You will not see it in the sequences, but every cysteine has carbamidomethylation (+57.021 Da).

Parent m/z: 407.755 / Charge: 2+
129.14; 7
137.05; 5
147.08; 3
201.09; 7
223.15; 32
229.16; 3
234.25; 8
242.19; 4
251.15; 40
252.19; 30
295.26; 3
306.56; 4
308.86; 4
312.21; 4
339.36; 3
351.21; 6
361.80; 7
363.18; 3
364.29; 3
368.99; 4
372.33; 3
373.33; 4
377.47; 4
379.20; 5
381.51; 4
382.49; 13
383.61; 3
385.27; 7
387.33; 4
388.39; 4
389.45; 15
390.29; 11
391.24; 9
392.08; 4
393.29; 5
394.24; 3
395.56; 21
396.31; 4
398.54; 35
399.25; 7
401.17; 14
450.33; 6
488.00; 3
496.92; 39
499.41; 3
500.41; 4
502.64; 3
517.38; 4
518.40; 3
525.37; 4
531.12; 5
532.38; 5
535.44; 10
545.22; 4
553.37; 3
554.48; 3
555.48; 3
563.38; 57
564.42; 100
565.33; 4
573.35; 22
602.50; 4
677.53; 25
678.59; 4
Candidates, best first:
* HIGAALPK[Label:13C(6)15N(2)] (confidence 98%)
Calculated mass: 813.4952 Da
Intensity explained: 51%
Backbone bonds with an ion: 5 of 7
Protein match: Hit-family protein involved in cell-cycle regulation (NWMN_1729, A0A0H3K8Y9)
Residues: 60-67
Measured neutral mass: 813.495 Da
Order not fixed by the main ion series: G3-A4, P7-K8
Peak assignments:
129.14; 7 "?"
137.05; 5 "?"
147.08; 3 "?"
201.09; 7 "?"
223.15; 32 "a_2"
229.16; 3 "?"
234.25; 8 "y_2-18"
242.19; 4 "?"
251.15; 40 "b_2"
252.19; 30 "y_2"
295.26; 3 "?"
306.56; 4 "?"
308.86; 4 "?"
312.21; 4 "?"
339.36; 3 "?"
351.21; 6 "?"
361.80; 7 "?"
363.18; 3 "?"
364.29; 3 "?"
368.99; 4 "?"
372.33; 3 "?"
373.33; 4 "?"
377.47; 4 "?"
379.20; 5 "b_4"
381.51; 4 "?"
382.49; 13 "?"
383.61; 3 "?"
385.27; 7 "?"
387.33; 4 "?"
388.39; 4 "?"
389.45; 15 "?"
390.29; 11 "?"
391.24; 9 "?"
392.08; 4 "?"
393.29; 5 "?"
394.24; 3 "?"
395.56; 21 "?"
396.31; 4 "?"
398.54; 35 "precursor-18(2+)"
399.25; 7 "?"
401.17; 14 "?"
450.33; 6 "b_5"
488.00; 3 "?"
496.92; 39 "?"
499.41; 3 "?"
500.41; 4 "?"
502.64; 3 "?"
517.38; 4 "?"
518.40; 3 "?"
525.37; 4 "?"
531.12; 5 "?"
532.38; 5 "?"
535.44; 10 "?"
545.22; 4 "?"
553.37; 3 "?"
554.48; 3 "?"
555.48; 3 "?"
563.38; 57 "b_6"
564.42; 100 "y_6"
565.33; 4 "y_6 isotope"
573.35; 22 "?"
602.50; 4 "?"
677.53; 25 "y_7"
678.59; 4 "y_7 isotope"

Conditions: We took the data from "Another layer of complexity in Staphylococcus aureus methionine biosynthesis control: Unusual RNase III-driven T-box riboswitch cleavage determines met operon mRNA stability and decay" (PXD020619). The specimen is from Staphylococcus aureus subsp. aureus str. Newman. Protein digestion was performed with trypsin. Spectra were acquired by CID fragmentation. Fragment tolerance: 0.5 m/z.